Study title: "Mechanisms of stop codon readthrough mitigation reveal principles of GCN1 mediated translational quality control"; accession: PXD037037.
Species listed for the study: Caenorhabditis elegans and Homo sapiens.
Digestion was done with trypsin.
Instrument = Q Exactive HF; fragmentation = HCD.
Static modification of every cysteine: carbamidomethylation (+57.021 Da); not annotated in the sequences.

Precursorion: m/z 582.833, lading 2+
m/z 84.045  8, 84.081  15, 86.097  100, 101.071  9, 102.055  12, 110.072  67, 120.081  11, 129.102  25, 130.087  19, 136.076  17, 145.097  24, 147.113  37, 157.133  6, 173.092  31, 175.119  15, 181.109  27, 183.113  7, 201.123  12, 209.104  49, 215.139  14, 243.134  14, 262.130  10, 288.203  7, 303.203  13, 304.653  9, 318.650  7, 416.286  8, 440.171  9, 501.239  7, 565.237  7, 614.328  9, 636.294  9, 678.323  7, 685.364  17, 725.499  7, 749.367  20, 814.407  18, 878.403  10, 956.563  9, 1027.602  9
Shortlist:
1. HAACPVLLGVK: 0.95
Share of listed intensity explained: 59%
Protein match: Prolyl 4-hydroxylase subunit alpha-2 (phy-2, Q20065)
Organism: Caenorhabditis elegans
Observed mass: 1163.651 Da
Stretches of unproven order: A3-C4, P5-V6, G9-V10
Identified fragments:
m/z 84.045  8 ?, 84.081  15 imm. K-NH3, 86.097  100 imm. L/I, 101.071  9 ?, 102.055  12 ?, 110.072  67 imm. H, 120.081  11 ?, 129.102  25 y1-H2O, 130.087  19 y1-NH3, 136.076  17 ?, 145.097  24 ?, 147.113  37 y1, 157.133  6 ?, 173.092  31 ?, 175.119  15 ?, 181.109  27 a2, 183.113  7 ?, 201.123  12 ?, 209.104  49 b2, 215.139  14 ?, 243.134  14 ?, 262.130  10 b3-H2O, 288.203  7 ?, 303.203  13 y3, 304.653  9 ?, 318.650  7 b6²⁺, 416.286  8 y4, 440.171  9 b4, 501.239  7 ?, 565.237  7 ?, 614.328  9 ?, 636.294  9 b6, 678.323  7 ?, 685.364  17 ?, 725.499  7 y7, 749.367  20 ?, 814.407  18 ?, 878.403  10 ?, 956.563  9 y9, 1027.602  9 y10
Apparently also in the isolation window: TAIEALENM(+15.99)R, 2+, precursor 582.29. Ions: b2 173.092, y1 175.119, y4 565.237, y5 678.323, y6 749.367, y7 878.403